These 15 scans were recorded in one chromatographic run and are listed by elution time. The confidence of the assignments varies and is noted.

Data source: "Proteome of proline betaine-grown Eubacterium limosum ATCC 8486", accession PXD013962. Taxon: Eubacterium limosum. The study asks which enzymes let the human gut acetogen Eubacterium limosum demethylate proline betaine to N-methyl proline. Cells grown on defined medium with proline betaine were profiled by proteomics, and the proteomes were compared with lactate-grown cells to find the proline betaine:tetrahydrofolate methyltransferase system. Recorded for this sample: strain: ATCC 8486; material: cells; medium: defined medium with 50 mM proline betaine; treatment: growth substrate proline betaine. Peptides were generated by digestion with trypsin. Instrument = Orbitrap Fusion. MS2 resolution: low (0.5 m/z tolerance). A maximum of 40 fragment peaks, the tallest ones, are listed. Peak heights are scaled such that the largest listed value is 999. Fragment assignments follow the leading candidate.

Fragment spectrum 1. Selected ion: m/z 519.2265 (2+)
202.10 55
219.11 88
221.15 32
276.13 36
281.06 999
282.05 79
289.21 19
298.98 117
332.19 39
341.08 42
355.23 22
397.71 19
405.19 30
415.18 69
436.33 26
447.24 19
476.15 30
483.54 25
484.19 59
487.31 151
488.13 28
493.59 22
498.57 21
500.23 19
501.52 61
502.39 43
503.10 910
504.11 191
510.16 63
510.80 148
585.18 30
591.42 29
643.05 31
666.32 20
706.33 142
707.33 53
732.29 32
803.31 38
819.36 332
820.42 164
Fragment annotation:
276.13: y2 +EK
405.19: y3 +E
591.42: y5 +DA
706.33: y6 +D
819.36: y7 +I
219.11: b2 +AM[+15.9949]
332.19: b3 +I
447.24: b4 +D
202.10: b2-17
707.33: y6 iso1
820.42: y7 iso1
Likeliest peptide: AM[+15.9949]IDDAEEK
Match confidence: 0.99
Theoretical neutral mass: 1036.4383 Da; Share of listed intensity explained: 23%; Backbone bonds with an ion: 5 of 8; Neutral mass: 1036.438 Da

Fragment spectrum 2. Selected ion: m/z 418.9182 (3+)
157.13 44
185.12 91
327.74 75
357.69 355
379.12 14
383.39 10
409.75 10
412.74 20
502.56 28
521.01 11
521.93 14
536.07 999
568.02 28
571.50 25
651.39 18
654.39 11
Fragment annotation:
536.07: y9^2+
357.69: y9^3+
571.50: y10^2+ +A
185.12: b2 +LA
157.13: a2
Likeliest peptide: LAPLIISDERK
Match confidence: 0.60
Neutral mass: 1253.733 Da

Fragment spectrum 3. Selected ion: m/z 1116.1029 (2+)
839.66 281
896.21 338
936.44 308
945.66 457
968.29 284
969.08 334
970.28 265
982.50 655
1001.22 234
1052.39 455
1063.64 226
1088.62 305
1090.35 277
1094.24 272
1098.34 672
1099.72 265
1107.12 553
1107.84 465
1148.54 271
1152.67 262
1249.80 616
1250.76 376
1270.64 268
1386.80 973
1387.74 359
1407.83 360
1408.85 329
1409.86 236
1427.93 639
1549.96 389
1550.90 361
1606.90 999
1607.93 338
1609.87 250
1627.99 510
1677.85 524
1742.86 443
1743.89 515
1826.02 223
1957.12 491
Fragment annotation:
1148.54: y10
1249.80: y11 +T
1386.80: y12 +H
1549.96: y13 +Y
1606.90: y14 +G
1677.85: y15 +A
839.66: y15^2+
896.21: y16^2+ +I
945.66: y17^2+ +V
982.50: b9
1427.93: b13
1627.99: b15 +TV
1742.86: b16 +D
1957.12: b18 +TI
1001.22: y18-18^2+
1152.67: b11-18
1609.87: b15-18
1826.02: b17-18
1107.12: precursor-18^2+
1250.76: y11 iso1
1387.74: y12 iso1
1550.90: y13 iso1
1607.93: y14 iso1
1743.89: b16 iso1
Likeliest peptide: LVEVIAGYHTSQETVDTIKK
Match confidence: 0.99
Theoretical neutral mass: 2230.1845 Da; Share of listed intensity explained: 68%; Backbone bonds with an ion: 12 of 19; Species: Eubacterium limosum; Neutral mass: 2230.191 Da

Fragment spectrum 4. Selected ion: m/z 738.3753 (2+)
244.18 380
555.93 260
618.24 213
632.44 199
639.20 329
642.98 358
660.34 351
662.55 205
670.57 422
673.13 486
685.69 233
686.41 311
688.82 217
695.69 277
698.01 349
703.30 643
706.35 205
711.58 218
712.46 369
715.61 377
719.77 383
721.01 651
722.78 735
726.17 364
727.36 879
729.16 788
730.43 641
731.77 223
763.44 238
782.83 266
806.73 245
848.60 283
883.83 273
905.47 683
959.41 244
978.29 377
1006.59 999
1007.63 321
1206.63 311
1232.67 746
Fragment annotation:
244.18: y2 +PK
632.44: y5 +LC[+57.0215]D
848.60: y7 +DT
905.47: y8 +G
1006.59: y9 +T
1206.63: y11 +TV
1232.67: b12
729.16: precursor-18^2+
1007.63: y9 iso1
Likeliest peptide: LGVTVTGDTLC[+57.0215]DPK
Match confidence: 0.90
Theoretical neutral mass: 1474.7337 Da; Share of listed intensity explained: 29%; Backbone bonds with an ion: 6 of 13; Neutral mass: 1474.736 Da

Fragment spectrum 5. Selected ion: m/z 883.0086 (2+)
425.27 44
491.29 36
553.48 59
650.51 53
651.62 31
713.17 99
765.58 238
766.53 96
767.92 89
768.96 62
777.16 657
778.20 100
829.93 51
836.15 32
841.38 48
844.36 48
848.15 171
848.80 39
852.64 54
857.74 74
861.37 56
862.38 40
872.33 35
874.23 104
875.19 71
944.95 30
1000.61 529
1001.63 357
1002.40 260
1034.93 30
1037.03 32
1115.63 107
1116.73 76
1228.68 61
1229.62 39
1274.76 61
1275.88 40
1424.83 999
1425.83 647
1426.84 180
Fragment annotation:
491.29: y4
1000.61: y9
1115.63: y10 +D
1228.68: y11 +I
1424.83: y13 +PV
713.17: y13^2+
777.16: y14^2+ +K
650.51: b6
765.58: b7 +D
1274.76: b12
767.92: y14-18^2+
874.23: precursor-18^2+
766.53: b7 iso1
1001.63: y9 iso1
1116.73: y10 iso1
1229.62: y11 iso1
1275.88: b12 iso1
1425.83: y13 iso1
Likeliest peptide: VIKPVIDPALLDENTK
Match confidence: 0.90
Theoretical neutral mass: 1764.0033 Da; Share of listed intensity explained: 73%; Backbone bonds with an ion: 6 of 15; Species: Eubacterium limosum; Neutral mass: 1764.003 Da

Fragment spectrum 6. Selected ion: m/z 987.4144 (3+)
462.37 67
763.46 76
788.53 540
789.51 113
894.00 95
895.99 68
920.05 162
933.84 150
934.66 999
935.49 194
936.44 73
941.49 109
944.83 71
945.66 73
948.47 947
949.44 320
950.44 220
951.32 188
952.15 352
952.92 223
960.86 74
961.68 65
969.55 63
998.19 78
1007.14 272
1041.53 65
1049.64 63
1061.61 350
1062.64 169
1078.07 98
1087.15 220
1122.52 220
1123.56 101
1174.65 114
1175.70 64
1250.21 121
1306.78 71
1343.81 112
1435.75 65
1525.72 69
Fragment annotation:
462.37: y3 +WTR
788.53: y7
948.47: y8 +C[+57.0215]
1061.61: y9 +I
1174.65: y10 +L
1435.75: y12 +C[+57.0215]T
920.05: y16^2+
969.55: y17^2+ +V
1049.64: y18^2+ +C[+57.0215]
1122.52: b9
1525.72: b13
763.46: b13^2+
894.00: b15^2+ +C[+57.0215]T
1007.14: b17^2+ +LI
1087.15: b18^2+ +C[+57.0215]
1250.21: b22^2+
941.49: b16-18^2+
998.19: b17-18^2+
1078.07: b18-18^2+
789.51: y7 iso1
949.44: y8 iso1
1062.64: y9 iso1
1123.56: b9 iso1
1175.70: y10 iso1
Likeliest peptide: IDKDAC[+57.0215]C[+57.0215]C[+57.0215]VGC[+57.0215]GEC[+57.0215]TLIC[+57.0215]PTGAWTR
Match confidence: 0.90
Theoretical neutral mass: 2959.2213 Da; Share of listed intensity explained: 60%; Backbone bonds with an ion: 9 of 24; Species: Eubacterium limosum; Neutral mass: 2959.221 Da

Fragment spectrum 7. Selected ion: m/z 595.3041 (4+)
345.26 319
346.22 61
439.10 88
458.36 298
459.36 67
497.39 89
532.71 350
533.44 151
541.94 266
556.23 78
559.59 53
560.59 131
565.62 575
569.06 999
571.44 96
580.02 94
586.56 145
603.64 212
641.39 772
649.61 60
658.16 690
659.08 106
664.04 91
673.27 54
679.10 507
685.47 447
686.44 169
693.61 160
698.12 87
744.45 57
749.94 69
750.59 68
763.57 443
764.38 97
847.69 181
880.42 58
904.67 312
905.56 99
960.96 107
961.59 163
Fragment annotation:
345.26: y3 +GIR
458.36: y4 +I
571.44: y5 +L
685.47: y6 +N
658.16: y12^2+
439.10: y12^3+
693.61: y13^2+ +A
749.94: y14^2+ +L
880.42: b7
497.39: b8^2+ +L
532.71: b9^2+ +A
763.57: b13^2+
541.94: b14^3+ +P
847.69: b15^2+ +A
565.62: b15^3+
904.67: b16^2+ +N
603.64: b16^3+
960.96: b17^2+ +L
641.39: b17^3+
679.10: b18^3+ +I
664.04: b5 or y18^3+
459.36: y4 iso1
686.44: y6 iso1
Likeliest peptide: KMEDC[+57.0215]SELAPLHNPANLIGIR
Match confidence: 0.99
Theoretical neutral mass: 2377.1882 Da; Share of listed intensity explained: 72%; Backbone bonds with an ion: 9 of 20; Species: Eubacterium limosum; Neutral mass: 2377.187 Da

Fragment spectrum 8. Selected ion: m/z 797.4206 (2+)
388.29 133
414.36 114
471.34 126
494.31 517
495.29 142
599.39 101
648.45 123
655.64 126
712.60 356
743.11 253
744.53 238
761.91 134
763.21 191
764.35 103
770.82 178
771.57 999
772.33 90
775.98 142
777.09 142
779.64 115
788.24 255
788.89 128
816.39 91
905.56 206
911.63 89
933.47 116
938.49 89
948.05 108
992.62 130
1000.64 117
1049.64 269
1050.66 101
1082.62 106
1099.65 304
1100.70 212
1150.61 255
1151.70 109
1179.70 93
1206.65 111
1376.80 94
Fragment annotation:
388.29: y4
648.45: y6 +FI
905.56: y9 +GAE
992.62: y10 +S
1049.64: y11 +G
1150.61: y12 +T
712.60: y14^2+ +LC[+57.0215]
1206.65: b12
1376.80: b14 +GL
1050.66: y11 iso1
1151.70: y12 iso1
Likeliest peptide: VALC[+57.0215]TGSGAEFIGLAK
Match confidence: 0.99
Theoretical neutral mass: 1592.8232 Da; Share of listed intensity explained: 26%; Backbone bonds with an ion: 8 of 15; Neutral mass: 1592.827 Da

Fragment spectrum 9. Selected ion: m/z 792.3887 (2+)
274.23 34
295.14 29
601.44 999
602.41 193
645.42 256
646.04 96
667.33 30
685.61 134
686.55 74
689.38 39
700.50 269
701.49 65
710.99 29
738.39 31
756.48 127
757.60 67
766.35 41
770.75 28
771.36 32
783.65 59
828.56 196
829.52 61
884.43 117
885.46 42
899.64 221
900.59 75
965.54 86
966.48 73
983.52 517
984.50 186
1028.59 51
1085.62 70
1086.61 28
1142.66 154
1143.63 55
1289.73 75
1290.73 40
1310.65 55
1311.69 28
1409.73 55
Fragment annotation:
274.23: y2 +VR
601.44: y5 +PMV
700.50: y6 +V
828.56: y7 +Q
899.64: y8 +A
1028.59: y9 +E
1085.62: y10 +G
1142.66: y11 +G
1289.73: y12 +F
645.42: y12^2+
710.99: y13^2+ +M
295.14: b2 +YM
756.48: b7
884.43: b8 +Q
983.52: b9 +V
1310.65: b12 +PMV
1409.73: b13 +V
667.33: b6-18
738.39: b7-18
965.54: b9-18
783.65: precursor-18^2+
602.41: y5 iso1
701.49: y6 iso1
757.60: b7 iso1
829.52: y7 iso1
885.46: b8 iso1
900.59: y8 iso1
984.50: b9 iso1
1086.61: y10 iso1
1143.63: y11 iso1
1290.73: y12 iso1
1311.69: b12 iso1
Likeliest peptide: YMFGGEAQVPMVVR
Match confidence: 0.99
Theoretical neutral mass: 1582.7636 Da; Share of listed intensity explained: 89%; Backbone bonds with an ion: 11 of 13; Neutral mass: 1582.763 Da

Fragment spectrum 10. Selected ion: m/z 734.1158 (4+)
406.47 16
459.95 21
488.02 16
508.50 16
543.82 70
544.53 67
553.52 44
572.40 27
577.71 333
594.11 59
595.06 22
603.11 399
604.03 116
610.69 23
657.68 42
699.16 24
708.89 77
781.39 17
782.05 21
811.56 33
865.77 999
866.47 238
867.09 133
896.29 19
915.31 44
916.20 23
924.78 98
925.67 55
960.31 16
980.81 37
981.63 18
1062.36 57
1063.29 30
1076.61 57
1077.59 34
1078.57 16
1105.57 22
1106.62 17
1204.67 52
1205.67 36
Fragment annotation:
781.39: y6
459.95: y7^2+ +H
543.82: y9^2+ +AP
572.40: y10^2+ +G
865.77: y16^2+
577.71: y16^3+
980.81: y18^2+ +MV
1062.36: y19^2+ +Y
811.56: b8
1105.57: b10 +YM
553.52: b10^2+
1204.67: b11 +V
603.11: b11^2+
924.78: b18^2+
1106.62: b10 iso1
1205.67: b11 iso1
Likeliest peptide: KVPDTNGVYMVPAFTGLGAPHWDAYAR
Match confidence: 0.90
Theoretical neutral mass: 2932.4330 Da; Share of listed intensity explained: 66%; Backbone bonds with an ion: 8 of 26; Species: Eubacterium limosum; Neutral mass: 2932.434 Da

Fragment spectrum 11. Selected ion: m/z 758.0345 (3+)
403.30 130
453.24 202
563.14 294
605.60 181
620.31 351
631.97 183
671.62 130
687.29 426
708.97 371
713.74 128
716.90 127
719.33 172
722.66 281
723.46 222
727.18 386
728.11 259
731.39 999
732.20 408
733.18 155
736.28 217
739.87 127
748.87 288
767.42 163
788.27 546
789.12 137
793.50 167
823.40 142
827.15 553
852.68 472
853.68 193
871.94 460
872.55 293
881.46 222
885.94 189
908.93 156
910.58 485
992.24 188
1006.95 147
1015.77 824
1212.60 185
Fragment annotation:
403.30: y3 +LDR
563.14: y4 +C[+57.0215]
620.31: y5 +G
767.42: y6 +F
881.46: y7 +N
910.58: y16^2+
1015.77: y18^2+ +PI
453.24: b4
793.50: b7 +PEN
631.97: b12^2+
827.15: b15^2+ +ENF
992.24: b18^2+ +GC[+57.0215]L
687.29: b13-18^2+
Likeliest peptide: IEPIPENVDALAENFGC[+57.0215]LDR
Match confidence: 0.90
Theoretical neutral mass: 2271.0841 Da; Share of listed intensity explained: 36%; Backbone bonds with an ion: 10 of 19; Species: Eubacterium limosum; Neutral mass: 2271.082 Da

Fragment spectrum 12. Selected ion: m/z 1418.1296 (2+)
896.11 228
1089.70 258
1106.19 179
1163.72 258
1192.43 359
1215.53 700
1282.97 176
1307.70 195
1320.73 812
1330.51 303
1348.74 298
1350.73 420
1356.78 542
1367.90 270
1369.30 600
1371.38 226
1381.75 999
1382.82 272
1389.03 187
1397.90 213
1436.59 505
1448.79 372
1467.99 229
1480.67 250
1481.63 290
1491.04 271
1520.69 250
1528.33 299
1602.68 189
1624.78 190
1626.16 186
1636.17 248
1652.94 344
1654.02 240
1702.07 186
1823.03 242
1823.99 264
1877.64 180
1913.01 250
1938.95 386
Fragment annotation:
1381.75: y12
1480.67: y13 +V
1652.94: y15 +AT
1823.03: y17 +GI
1913.01: b18
1163.72: y10-18
1382.82: y12 iso1
1654.02: y15 iso1
1823.99: y17 iso1
Likeliest peptide: MESANYSDDGIATVSLEEFTNVDEAK
Match confidence: 0.60
Neutral mass: 2834.245 Da

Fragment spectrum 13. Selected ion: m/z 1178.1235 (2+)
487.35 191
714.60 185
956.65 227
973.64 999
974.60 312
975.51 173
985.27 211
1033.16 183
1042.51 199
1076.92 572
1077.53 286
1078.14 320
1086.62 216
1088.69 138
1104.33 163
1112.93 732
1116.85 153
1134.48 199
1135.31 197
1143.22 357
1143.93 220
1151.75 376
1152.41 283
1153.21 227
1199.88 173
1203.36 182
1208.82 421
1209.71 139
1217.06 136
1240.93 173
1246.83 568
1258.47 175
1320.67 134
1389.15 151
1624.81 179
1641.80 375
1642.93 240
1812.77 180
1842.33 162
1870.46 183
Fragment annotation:
714.60: y8
1641.80: b18
1642.93: b18 iso1
Likeliest peptide: IIGAIGVSGGSVAEDESVAQAGLAAL
Match confidence: 0.60
Neutral mass: 2354.232 Da

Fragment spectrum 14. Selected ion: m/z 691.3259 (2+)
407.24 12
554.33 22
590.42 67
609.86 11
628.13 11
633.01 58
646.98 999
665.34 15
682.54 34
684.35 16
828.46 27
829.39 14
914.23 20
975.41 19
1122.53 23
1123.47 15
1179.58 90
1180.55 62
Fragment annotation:
407.24: y4
554.33: y5 +F
828.46: b8
975.41: b9 +F
1122.53: b10 +F
1179.58: b11 +G
665.34: y6-18
682.54: precursor-18^2+
829.39: b8 iso1
1123.47: b10 iso1
1180.55: b11 iso1
Likeliest peptide: C[+57.0215]PADIAAEFFGIA
Match confidence: 0.90
Theoretical neutral mass: 1380.6384 Da; Share of listed intensity explained: 22%; Backbone bonds with an ion: 4 of 12; Neutral mass: 1380.637 Da

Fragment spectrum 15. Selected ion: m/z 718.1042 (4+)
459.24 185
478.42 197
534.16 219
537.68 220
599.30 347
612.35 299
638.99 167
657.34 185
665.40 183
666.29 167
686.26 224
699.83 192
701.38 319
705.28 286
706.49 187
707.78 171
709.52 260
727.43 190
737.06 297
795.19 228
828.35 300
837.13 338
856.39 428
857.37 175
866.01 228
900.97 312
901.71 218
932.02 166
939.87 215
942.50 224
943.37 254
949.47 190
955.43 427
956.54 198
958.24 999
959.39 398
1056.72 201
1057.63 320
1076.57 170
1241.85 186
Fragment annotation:
459.24: y4
701.38: y6 +LE
837.13: y14^2+
900.97: y15^2+ +Q
958.24: y16^2+ +N
612.35: b5
727.43: b6 +D
856.39: b7 +E
955.43: b8 +V
599.30: b10^2+ +NQ
942.50: y8-17
1241.85: b21^2+ or y21-17^2+
857.37: b7 iso1
956.54: b8 iso1
Likeliest peptide: IQEIQDEVNQDIEELNEELEALQK
Match confidence: 0.90
Theoretical neutral mass: 2868.3876 Da; Share of listed intensity explained: 44%; Backbone bonds with an ion: 8 of 23; Neutral mass: 2868.388 Da